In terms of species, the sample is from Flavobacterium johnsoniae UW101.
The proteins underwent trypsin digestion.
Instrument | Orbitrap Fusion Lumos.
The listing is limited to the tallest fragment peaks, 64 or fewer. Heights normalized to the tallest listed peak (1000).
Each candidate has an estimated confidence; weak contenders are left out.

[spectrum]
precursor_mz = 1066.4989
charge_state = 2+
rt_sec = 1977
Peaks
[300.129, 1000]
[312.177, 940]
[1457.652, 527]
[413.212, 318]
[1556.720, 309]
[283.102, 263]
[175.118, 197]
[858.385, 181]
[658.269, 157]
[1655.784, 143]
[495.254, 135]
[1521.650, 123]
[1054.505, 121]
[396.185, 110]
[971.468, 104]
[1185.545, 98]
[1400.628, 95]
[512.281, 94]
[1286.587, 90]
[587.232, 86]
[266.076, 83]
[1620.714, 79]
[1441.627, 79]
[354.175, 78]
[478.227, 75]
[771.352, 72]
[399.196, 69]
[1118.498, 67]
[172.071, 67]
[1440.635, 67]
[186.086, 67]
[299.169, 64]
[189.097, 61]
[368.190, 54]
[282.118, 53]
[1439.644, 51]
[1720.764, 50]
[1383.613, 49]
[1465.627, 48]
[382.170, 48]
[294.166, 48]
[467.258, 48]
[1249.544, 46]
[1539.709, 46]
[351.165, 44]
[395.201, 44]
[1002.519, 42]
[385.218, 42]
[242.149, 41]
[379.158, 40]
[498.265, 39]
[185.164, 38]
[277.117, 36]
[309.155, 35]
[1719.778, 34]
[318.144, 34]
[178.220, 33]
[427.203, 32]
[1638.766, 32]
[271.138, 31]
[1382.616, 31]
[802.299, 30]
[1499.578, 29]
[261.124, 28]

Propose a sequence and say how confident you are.
NGQIVVGNTMM(ox)LSLAC(cam)DHR, probability 95%; NGQIVVGNTM(ox)MLSLAC(cam)DHR, probability 5%
The peaks do not settle the modification site.

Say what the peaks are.
mz,ion
300.129,b3
312.177,y2
1457.652,y13-CH4SO
413.212,b4
1556.720,y14-CH4SO
283.102,b3-NH3
175.118,y1
858.385,y7
658.269,y5
1655.784,y15-CH4SO
495.254,b5-NH3
1521.650,y13
1054.505,y9-CH4SO
396.185,b4-NH3
971.468,y8
1185.545,y10-CH4SO
1400.628,y12-CH4SO
512.281,b5
1286.587,y11-CH4SO
587.232,y4
1620.714,y14
771.352,y6
1118.498,y9
172.071,b2
186.086,GQ internal
299.169,GQI internal
282.118,b3-H2O
294.166,y2-H2O
1249.544,y10
395.201,b4-H2O
385.218,a4
242.149,QI internal
1719.778,y15
427.203,y3
271.138,VGN internal
261.124,M(ox)L internal

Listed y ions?
y1, y2, y3, y4, y5, y6, y7, y8, y9, y10, y13, y14 and y15.

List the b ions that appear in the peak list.
b2, b3, b4 and b5.

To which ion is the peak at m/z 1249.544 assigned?
mz=1249.544; ion=y10; description=the last 10 residues (MMLSLACDHR), charge 1+

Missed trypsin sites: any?
Zero.